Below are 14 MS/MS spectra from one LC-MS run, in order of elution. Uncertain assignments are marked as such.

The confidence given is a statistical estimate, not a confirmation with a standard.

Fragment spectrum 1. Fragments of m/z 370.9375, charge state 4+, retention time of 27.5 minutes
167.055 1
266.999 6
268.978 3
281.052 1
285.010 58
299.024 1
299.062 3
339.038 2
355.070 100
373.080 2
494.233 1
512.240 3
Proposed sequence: ETVKPAHSHGFDR
Probability correct: 0.60
Other contenders: -
Precursor neutral mass: 1479.721 Da
Peaks accounted for: [(494.233, "y4"), (512.240, "y9^2")]

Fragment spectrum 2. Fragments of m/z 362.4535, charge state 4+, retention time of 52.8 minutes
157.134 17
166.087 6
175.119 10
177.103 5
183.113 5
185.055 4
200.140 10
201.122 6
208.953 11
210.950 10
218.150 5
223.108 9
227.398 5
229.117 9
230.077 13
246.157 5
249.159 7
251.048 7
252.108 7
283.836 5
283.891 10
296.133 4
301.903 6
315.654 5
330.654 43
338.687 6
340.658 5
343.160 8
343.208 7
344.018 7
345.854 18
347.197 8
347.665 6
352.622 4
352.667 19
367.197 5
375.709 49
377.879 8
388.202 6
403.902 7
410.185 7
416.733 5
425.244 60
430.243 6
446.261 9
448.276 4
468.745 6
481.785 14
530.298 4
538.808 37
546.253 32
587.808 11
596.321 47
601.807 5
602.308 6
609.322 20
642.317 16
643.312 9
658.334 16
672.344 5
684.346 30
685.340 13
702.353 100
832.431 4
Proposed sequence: AAIDNIVGHGRPAR
Probability correct: 0.99
Other contenders: -
Share of listed intensity explained: 33%
Bonds covered: 9 of 13
Precursor neutral mass: 1445.785 Da
Peaks accounted for: [(175.119, "y1"), (246.157, "y2"), (343.208, "y3"), (347.197, "y6^2"), (375.709, "y7^2"), (425.244, "y8^2"), (481.785, "y9^2"), (538.808, "y10^2"), (596.321, "y11^2"), (338.687, "y6-17^2"), (367.197, "y7-17^2"), (416.733, "y8-17^2"), (530.298, "y10-17^2"), (587.808, "y11-17^2"), (252.108, "internal GHG"), (343.160, "internal IDN")]

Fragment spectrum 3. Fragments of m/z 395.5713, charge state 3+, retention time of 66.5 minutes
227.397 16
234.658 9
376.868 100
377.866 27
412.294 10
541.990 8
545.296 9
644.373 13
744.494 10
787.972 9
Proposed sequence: KIAVEVEQLR
Probability correct: 0.90
Other contenders: -
Share of listed intensity explained: 15%
Bonds covered: 3 of 9
Precursor neutral mass: 1183.692 Da
Peaks accounted for: [(545.296, "y4"), (644.373, "y5"), (412.294, "b4")]

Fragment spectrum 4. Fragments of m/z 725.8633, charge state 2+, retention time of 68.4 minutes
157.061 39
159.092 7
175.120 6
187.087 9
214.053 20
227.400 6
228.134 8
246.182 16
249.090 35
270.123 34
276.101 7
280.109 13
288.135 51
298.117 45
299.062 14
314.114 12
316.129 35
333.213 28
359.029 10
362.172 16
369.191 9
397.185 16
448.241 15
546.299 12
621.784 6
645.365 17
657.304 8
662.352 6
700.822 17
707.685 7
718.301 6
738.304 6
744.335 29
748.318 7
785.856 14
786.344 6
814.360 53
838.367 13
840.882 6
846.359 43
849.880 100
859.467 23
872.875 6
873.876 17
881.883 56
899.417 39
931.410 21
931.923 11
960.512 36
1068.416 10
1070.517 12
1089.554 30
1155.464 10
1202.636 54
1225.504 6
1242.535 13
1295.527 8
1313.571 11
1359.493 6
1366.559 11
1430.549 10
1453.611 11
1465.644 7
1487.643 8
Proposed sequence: TM(ox)LETDVVAQTAR
Probability correct: 0.99
Other contenders: -
Share of listed intensity explained: 19%
Bonds covered: 7 of 12
Precursor neutral mass: 1449.712 Da
Peaks accounted for: [(175.120, "y1"), (546.299, "y5"), (645.365, "y6"), (859.467, "y8"), (960.512, "y9"), (1089.554, "y10"), (1202.636, "y11"), (249.090, "b2"), (362.172, "b3")]

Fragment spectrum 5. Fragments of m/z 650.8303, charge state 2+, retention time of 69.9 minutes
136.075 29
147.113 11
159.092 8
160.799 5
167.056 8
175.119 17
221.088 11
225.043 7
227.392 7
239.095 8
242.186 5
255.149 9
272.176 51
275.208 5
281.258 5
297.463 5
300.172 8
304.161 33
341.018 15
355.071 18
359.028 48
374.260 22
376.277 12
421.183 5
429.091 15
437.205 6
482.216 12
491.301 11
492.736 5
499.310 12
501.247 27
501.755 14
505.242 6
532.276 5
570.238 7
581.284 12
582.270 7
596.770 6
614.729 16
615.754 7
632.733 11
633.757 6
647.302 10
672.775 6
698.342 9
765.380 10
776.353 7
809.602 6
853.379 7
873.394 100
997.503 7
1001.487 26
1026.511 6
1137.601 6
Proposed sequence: WIKPEDLDER
Probability correct: 0.99
Other contenders: -
Share of listed intensity explained: 43%
Bonds covered: 7 of 9
Precursor neutral mass: 1299.646 Da
Peaks accounted for: [(175.119, "y1"), (304.161, "y2"), (532.276, "y4"), (647.302, "y5"), (776.353, "y6"), (873.394, "y7"), (437.205, "y7^2"), (1001.487, "y8"), (501.247, "y8^2"), (300.172, "b2"), (997.503, "b8"), (492.736, "y8-17^2"), (272.176, "a2"), (242.186, "internal IK"), (159.092, "immonium W")]

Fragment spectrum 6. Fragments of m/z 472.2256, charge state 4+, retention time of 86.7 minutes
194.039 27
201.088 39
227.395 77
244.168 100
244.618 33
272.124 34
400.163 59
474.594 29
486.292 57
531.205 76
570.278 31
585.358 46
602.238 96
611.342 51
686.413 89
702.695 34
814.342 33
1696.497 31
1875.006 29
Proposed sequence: AEAAEQFGDEQVHIWR
Probability correct: 0.90
Other contenders: -
Share of listed intensity explained: 16%
Bonds covered: 4 of 15
Precursor neutral mass: 1884.873 Da
Peaks accounted for: [(611.342, "y4"), (570.278, "y9^2"), (201.088, "b2"), (272.124, "b3")]

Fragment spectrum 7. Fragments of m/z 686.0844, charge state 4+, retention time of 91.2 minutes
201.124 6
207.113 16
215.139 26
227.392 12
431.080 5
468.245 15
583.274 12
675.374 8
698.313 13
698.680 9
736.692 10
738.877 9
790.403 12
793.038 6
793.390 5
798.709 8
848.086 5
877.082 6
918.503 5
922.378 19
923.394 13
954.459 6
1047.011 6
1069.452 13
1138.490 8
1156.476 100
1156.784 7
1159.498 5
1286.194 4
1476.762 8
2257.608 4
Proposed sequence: LSFWDGQDTSKPAENFKDGSLTAAR
Probability correct: 0.90
Other contenders: -
Share of listed intensity explained: 20%
Bonds covered: 9 of 24
Precursor neutral mass: 2740.308 Da
Peaks accounted for: [(675.374, "y7"), (790.403, "y8"), (918.503, "y9"), (1476.762, "y14"), (738.877, "y14^2"), (954.459, "y18^2"), (1047.011, "y20^2"), (736.692, "y21^3"), (798.709, "y22^3"), (201.124, "b2")]

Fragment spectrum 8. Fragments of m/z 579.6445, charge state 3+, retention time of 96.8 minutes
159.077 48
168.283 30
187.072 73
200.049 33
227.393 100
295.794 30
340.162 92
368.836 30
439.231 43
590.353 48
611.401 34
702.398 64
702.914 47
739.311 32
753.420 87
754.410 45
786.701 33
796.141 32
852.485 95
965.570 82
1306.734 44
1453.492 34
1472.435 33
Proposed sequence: GEFPGGQVIVYSLKDK
Probability correct: 0.90
Other contenders: -
Share of listed intensity explained: 57%
Bonds covered: 7 of 15
Precursor neutral mass: 1735.912 Da
Peaks accounted for: [(590.353, "y5"), (753.420, "y6"), (852.485, "y7"), (965.570, "y8"), (1306.734, "y12"), (702.398, "y13^2"), (187.072, "b2"), (159.077, "a2"), (340.162, "internal PGGQ"), (439.231, "internal PGGQV")]

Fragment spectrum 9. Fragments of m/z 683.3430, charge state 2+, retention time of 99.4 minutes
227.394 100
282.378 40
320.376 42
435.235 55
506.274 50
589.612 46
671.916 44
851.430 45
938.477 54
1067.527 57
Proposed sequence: QGIEDGFLAPYR
Probability correct: 0.90
Other contenders: -
Share of listed intensity explained: 41%
Bonds covered: 4 of 11
Precursor neutral mass: 1364.671 Da
Peaks accounted for: [(435.235, "y3"), (506.274, "y4"), (938.477, "y8"), (1067.527, "y9")]

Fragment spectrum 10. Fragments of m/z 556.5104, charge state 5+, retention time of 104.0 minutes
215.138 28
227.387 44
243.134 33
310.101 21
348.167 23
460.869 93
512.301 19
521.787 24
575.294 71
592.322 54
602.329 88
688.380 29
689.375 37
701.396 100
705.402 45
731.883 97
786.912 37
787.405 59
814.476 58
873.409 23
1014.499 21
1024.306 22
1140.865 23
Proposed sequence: QVHINIIEIKQPDLDAHLVGEGIAR
Probability correct: 0.90
Other contenders: -
Share of listed intensity explained: 69%
Bonds covered: 6 of 24
Precursor neutral mass: 2777.516 Da
Peaks accounted for: [(602.329, "y6"), (701.396, "y7"), (814.476, "y8"), (731.883, "y14^2"), (592.322, "b5"), (705.402, "b6"), (786.912, "y15-18^2"), (787.405, "y15-17^2"), (348.167, "b3-17"), (575.294, "b5-17"), (688.380, "b6-17"), (215.138, "internal IE-28"), (243.134, "internal IE")]

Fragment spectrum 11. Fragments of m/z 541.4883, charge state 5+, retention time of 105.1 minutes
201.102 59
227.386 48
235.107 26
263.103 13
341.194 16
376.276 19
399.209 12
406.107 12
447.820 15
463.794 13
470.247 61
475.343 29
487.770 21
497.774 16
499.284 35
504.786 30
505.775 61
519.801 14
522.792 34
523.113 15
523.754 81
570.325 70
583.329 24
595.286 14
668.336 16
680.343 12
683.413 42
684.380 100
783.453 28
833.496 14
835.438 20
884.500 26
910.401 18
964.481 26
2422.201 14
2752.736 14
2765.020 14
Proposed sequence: KGAELALFDEKDQFVQTVTIASHR
Probability correct: 0.90
Other contenders: -
Share of listed intensity explained: 38%
Bonds covered: 9 of 23
Precursor neutral mass: 2702.405 Da
Peaks accounted for: [(399.209, "y3"), (470.247, "y4"), (583.329, "y5"), (684.380, "y6"), (783.453, "y7"), (884.500, "y8"), (499.284, "b5"), (570.325, "b6"), (683.413, "b7"), (497.774, "y9-18^2")]

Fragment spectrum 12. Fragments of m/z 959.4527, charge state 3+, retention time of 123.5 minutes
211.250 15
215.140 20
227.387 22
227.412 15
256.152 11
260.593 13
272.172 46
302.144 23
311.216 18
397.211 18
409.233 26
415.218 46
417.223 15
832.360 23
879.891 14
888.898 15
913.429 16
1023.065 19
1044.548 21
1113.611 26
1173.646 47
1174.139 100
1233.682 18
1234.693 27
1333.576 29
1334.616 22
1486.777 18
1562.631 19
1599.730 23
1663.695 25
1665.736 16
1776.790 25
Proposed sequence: LDWDTSGVLILTNDGDFTDEM(ox)IHPR
Probability correct: 0.90
Other contenders: -
Share of listed intensity explained: 30%
Bonds covered: 7 of 24
Precursor neutral mass: 2875.336 Da
Peaks accounted for: [(272.172, "y2"), (409.233, "y3"), (913.429, "y7"), (1333.576, "y11"), (1562.631, "y13"), (1663.695, "y14"), (832.360, "y14^2"), (1776.790, "y15"), (888.898, "y15^2"), (879.891, "y15-18^2")]

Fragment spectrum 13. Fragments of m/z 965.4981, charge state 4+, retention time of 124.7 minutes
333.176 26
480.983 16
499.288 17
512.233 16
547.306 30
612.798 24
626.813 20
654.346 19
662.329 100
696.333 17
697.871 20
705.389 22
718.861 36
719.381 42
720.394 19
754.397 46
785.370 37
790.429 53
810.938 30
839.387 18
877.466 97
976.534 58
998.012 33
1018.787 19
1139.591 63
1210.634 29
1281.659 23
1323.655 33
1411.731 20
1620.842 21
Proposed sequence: VIAEGKPANNEEALALIMPSGETLEAAYVSATATIGEK
Probability correct: 0.90
Other contenders: -
Share of listed intensity explained: 74%
Bonds covered: 15 of 37
Precursor neutral mass: 3857.963 Da
Peaks accounted for: [(333.176, "y3"), (547.306, "y5"), (719.381, "y7"), (790.429, "y8"), (877.466, "y9"), (976.534, "y10"), (1139.591, "y11"), (1210.634, "y12"), (1281.659, "y13"), (998.012, "y20^2"), (626.813, "b12^2"), (1323.655, "b13"), (662.329, "b13^2"), (718.861, "b14^2"), (754.397, "b15^2"), (1620.842, "b16"), (810.938, "b16^2")]

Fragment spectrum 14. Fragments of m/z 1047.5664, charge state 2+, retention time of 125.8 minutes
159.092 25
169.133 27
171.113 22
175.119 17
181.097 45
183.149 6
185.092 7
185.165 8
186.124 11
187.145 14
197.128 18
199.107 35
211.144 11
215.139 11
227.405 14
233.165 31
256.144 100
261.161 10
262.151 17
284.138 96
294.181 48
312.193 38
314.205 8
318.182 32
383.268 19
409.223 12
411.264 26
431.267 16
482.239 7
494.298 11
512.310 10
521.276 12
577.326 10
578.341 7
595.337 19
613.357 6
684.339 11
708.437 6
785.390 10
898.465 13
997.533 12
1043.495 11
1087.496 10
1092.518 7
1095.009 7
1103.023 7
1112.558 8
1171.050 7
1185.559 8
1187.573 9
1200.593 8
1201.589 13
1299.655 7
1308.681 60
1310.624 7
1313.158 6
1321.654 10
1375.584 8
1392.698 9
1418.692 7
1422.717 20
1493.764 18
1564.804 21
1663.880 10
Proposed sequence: GIFLVAANPVDVLTYSTWK
Probability correct: 0.99
Other contenders: -
Share of listed intensity explained: 26%
Bonds covered: 13 of 18
Precursor neutral mass: 2093.118 Da
Peaks accounted for: [(521.276, "y4"), (684.339, "y5"), (785.390, "y6"), (898.465, "y7"), (997.533, "y8"), (1112.558, "y9"), (1308.681, "y11"), (1422.717, "y12"), (1493.764, "y13"), (1564.804, "y14"), (1663.880, "y15"), (171.113, "b2"), (318.182, "b3"), (431.267, "b4"), (159.092, "immonium W")]

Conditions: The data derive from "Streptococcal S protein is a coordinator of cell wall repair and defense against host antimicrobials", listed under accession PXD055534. Organism(s): Streptococcus pneumoniae D39. Recorded for this sample: strain: D39; material: cell lysate; medium: C+Y medium; time: exponential phase (OD600 0.2); extract: GFP-Trap pull-down. The protease used was trypsin. These spectra were measured on Orbitrap Exploris 480.